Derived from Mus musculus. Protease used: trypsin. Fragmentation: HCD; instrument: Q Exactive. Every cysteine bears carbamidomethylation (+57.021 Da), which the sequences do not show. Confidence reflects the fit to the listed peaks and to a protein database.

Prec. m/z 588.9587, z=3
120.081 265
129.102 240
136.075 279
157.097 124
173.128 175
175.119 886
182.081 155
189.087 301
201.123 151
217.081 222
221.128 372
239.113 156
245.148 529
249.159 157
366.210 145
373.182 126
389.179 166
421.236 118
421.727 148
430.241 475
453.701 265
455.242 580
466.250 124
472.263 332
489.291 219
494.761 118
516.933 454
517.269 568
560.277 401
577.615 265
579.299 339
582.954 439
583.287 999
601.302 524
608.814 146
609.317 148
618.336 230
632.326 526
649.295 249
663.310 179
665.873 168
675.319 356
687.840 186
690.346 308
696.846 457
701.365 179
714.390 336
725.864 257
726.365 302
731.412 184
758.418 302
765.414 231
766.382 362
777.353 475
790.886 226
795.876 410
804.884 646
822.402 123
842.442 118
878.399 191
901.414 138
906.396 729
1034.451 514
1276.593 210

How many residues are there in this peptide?
Residue count: 14.

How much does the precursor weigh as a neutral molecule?
Subtract 1.00728 from the m/z and multiply the result by 3: 1763.854 Da.

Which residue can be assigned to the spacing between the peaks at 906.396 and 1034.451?
The gap equals 128.055 and corresponds to glutamine (Q), which has a residue mass of 128.059.

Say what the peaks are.
120.081 immonium F
175.119 y1
189.087 a2
217.081 b2
245.148 y4(2+)
366.210 y6(2+)
373.182 b3
389.179 b6(2+)
421.236 y7-H2O(2+)
421.727 y7-NH3(2+)
430.241 y7(2+)
453.701 b7(2+)
472.263 y4-NH3
489.291 y4
494.761 y8(2+)
516.933 y12(3+)
517.269 y12(3+) 13C
582.954 precursor-H2O(3+)
583.287 precursor-NH3(3+)
601.302 y5-NH3
618.336 y5
632.326 y10(2+)
649.295 b5
687.840 y11-H2O(2+)
696.846 y11(2+)
714.390 y6-NH3
731.412 y6
766.382 y12-NH3(2+)
777.353 b6
795.876 b13(2+)
842.442 y7-NH3
878.399 a7
906.396 b7
1034.451 b8
1276.593 b10

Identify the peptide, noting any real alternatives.
SEREFQEQLESARR, probability 0.99